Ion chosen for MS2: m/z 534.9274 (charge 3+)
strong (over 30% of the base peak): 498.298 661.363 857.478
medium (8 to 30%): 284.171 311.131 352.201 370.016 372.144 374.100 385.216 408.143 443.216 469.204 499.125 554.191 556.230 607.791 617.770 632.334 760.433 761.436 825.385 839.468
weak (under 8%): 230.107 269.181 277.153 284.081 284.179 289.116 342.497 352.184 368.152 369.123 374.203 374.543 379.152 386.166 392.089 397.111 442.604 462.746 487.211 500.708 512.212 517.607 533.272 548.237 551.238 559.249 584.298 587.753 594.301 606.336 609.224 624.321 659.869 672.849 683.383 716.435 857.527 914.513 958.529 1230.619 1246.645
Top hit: GDSPSSNTPVYITHK
Estimated probability: 0.99
Elemental formula: C69H107N19O25
Monoisotopic mass: 1601.7686 Da
Precursor error: -5.1 ppm
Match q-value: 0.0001
Observed mass: 1601.760 Da
What each peak is: 284.17 y2 | 385.22 y3 | 386.17 internal PSSN | 487.21 internal PSSNT | 498.30 y4 | 661.36 y5 | 760.43 y6 | 839.47 y7-H2O | 857.48 y7 | 958.53 y8 | 1246.65 y11

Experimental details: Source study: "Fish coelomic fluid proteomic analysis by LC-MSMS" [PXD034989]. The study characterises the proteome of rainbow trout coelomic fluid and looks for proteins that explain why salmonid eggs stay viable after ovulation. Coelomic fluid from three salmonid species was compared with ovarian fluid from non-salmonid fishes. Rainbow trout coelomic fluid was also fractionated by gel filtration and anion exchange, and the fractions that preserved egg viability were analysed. The peptides result from digestion with trypsin. Mass spectrometer used: timsTOF Pro.